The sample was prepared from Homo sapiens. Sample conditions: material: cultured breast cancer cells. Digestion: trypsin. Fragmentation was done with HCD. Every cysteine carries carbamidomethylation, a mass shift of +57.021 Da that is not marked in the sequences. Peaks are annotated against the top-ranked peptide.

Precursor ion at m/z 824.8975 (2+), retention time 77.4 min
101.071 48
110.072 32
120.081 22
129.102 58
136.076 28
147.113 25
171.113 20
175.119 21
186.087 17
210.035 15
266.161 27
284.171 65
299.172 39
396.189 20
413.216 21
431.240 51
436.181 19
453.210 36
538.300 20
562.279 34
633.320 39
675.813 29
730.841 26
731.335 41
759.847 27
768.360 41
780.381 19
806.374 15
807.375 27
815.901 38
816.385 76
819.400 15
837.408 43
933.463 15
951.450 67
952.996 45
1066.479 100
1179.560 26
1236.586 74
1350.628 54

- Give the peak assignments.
  y1 +K 147.113, y2 +H 284.171, y3 +F 431.240, y4 +M 562.279, y5 +A 633.320, y6 +F 780.381, y7 +G 837.408, y8 +N 951.450, y9 +D 1066.479, y10 +L 1179.560, y11 +G 1236.586, y12 +N 1350.628, y12^2+ 675.813, y14^2+ +GQ 768.360, b2 +LG 171.113, b3 +Q 299.172, b4 +N 413.216, y1-18 129.102, y2-18 266.161, y13-18^2+ 730.841, y13-17^2+ 731.335, y14-17^2+ 759.847, b4-17 396.189, b5-17 453.210, parent-18^2+ 815.901, parent-17^2+ 816.385, int. GQ 186.087, imm(Q) 101.071, imm(H) 110.072, imm(F) 120.081

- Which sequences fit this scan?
  1. LGQNGLDNGFAMFHK, 0.99

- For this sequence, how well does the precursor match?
  Computed m/z 824.8987, giving -1.4 ppm error.

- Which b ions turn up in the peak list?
  b2, b3 and b4.